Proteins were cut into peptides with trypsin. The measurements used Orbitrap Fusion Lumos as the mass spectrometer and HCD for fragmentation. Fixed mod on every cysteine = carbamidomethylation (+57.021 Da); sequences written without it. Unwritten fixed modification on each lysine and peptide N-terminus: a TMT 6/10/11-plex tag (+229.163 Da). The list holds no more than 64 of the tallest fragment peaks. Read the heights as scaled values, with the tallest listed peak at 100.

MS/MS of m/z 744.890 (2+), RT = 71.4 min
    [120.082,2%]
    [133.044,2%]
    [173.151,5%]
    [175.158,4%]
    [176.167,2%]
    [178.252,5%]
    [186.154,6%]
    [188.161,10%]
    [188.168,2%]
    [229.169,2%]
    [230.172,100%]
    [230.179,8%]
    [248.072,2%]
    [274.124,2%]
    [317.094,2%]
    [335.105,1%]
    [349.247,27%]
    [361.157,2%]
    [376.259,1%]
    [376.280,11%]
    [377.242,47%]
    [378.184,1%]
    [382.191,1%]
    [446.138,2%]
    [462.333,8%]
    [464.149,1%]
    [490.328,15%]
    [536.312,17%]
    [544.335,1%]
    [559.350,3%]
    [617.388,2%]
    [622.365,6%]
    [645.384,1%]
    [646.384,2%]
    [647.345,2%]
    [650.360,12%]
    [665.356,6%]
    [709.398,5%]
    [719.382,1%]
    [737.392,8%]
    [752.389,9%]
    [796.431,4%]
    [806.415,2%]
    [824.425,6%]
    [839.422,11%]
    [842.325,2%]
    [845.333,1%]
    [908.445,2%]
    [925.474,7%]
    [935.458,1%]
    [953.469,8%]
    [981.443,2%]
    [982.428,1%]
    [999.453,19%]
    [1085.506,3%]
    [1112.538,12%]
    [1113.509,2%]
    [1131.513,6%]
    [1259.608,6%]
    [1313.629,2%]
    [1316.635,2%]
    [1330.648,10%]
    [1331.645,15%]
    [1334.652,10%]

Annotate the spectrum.
376.280 is y1+ +K; 536.312 is y2+ +C; 665.356 is y3+ +E; 752.389 is y4+ +S; 839.422 is y5+ +S; 999.453 is y6+ +C; 1112.538 is y7+ +I; 377.242 is b1+ +F; 490.328 is b2+ +I; 650.360 is b3+ +C; 737.392 is b4+ +S; 824.425 is b5+ +S; 953.469 is b6+ +E; 1113.509 is b7+ +C; 647.345 is y3-H2O+; 981.443 is y6-H2O+; 982.428 is y6-NH3+; 719.382 is b4-H2O+; 806.415 is b5-H2O+; 935.458 is b6-H2O+; 349.247 is a1+; 462.333 is a2+; 622.365 is a3+; 709.398 is a4+; 796.431 is a5+; 925.474 is a6+; 1085.506 is a7+; 248.072 is CS internal; 274.124 is IC internal; 317.094 is CSS-H2O internal; 335.105 is CSS internal; 361.157 is ICS internal; 464.149 is CSSE internal; 120.082 is imm(F); 133.044 is imm(C(cam)); 230.172 is tag ion

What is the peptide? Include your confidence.
  FICSSECK | very strong, 99%

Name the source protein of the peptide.
DUF177 domain-containing protein (Dhaf_3825, B8FRT1), residues 126 to 133.

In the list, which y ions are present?
y1, y2, y3, y4, y5, y6 and y7.

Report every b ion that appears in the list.
b1, b2, b3, b4, b5, b6 and b7.

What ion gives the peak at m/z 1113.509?
The annotation at m/z 1113.509 is b7+, which stands for the first 7 residues (FICSSEC), charge 1+.